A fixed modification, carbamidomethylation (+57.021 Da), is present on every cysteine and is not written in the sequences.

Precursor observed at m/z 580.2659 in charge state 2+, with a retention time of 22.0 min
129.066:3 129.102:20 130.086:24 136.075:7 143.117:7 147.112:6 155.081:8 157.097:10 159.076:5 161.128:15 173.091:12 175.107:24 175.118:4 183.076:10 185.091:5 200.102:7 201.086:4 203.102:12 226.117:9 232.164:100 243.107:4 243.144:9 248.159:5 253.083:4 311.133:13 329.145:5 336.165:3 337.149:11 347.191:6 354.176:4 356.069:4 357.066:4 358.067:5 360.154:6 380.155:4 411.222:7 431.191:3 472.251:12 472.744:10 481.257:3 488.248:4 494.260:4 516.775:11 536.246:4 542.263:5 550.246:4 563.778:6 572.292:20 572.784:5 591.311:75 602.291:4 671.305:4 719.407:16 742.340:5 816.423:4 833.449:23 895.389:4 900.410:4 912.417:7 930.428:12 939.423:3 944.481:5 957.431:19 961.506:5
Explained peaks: 147.112 y1 +K; 248.159 y2 +T; 411.222 y3 +Y; 542.263 y4 +M; 671.305 y5 +E; 742.340 y6 +A; 900.410 y8 +GT; 957.431 y9 +G; 203.102 b2 +TT; 129.102 y1-H2O; 130.086 y1-NH3; 939.423 y9-H2O; 185.091 b2-H2O; 175.107 a2; 136.075 imm Y
Peptide call: TTGGTAEMYTK 99%
Modified residues: none
Calculated monoisotopic mass: 1158.5227 Da
Cleavages seen: 8 of 10
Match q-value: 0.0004
Source protein: Ribosyldihydronicotinamide dehydrogenase [quinone] (Nqo2, Q9JI75)
Measured neutral mass: 1158.517 Da
Residues the ladder does not order: G4-T5

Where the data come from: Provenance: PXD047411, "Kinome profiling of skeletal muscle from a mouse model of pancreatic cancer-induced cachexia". The sample comes from Mus musculus. The sample: strain: C57BL/6J; material: quadriceps muscle; extract: multiplexed kinase inhibitor bead enrichment. Proteolysis was carried out with trypsin. Which instrument and fragmentation? Q Exactive HF and HCD.